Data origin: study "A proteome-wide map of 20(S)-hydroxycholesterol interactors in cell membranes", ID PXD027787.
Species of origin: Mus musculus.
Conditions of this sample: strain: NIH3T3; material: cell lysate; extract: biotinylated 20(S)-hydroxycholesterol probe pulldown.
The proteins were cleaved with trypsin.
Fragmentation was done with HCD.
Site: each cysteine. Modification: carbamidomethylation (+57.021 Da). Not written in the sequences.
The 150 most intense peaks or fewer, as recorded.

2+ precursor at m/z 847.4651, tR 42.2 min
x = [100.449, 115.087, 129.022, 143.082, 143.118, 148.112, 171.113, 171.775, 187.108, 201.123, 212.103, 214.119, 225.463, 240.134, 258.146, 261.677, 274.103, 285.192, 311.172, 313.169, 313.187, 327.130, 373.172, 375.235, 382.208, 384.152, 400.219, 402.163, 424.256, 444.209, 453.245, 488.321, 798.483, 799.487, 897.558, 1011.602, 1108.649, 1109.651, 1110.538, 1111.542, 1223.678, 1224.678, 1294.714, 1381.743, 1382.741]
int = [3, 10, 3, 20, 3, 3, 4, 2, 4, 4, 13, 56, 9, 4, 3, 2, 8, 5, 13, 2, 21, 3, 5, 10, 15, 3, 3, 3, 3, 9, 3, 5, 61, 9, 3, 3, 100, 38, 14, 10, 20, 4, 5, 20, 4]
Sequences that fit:
1. (+43.01)-VAVSADPNVPNVIVTR	very likely, 90%
Elemental formula: C73H124N22O24; Precursor mass error: -0.1 ppm; Bonds covered: 11 of 15; Taxon: Mus musculus
Marked peaks: 115.087 a1 | 143.082 b1 | 143.118 internal AV-CO | 171.113 internal AV | 187.108 internal VS | 201.123 internal VT | 212.103 internal PN | 214.119 b2 | 240.134 internal AVS-H2O | 258.146 internal AVS | 274.103 internal SAD | 285.192 a3 | 311.172 internal PNV | 313.187 b3 | 327.130 internal DPN | 373.172 internal VSAD | 375.235 y3 | 382.208 b4-H2O | 400.219 b4 | 424.256 internal PNVI | 453.245 b5-H2O | 488.321 y4 | 798.483 y7 | 799.487 y7 isotope | 897.558 y8 | 1011.602 y9 | 1108.649 y10 | 1109.651 y10 isotope | 1223.678 y11 | 1224.678 y11 isotope | 1294.714 y12 | 1381.743 y13 | 1382.741 y13 isotope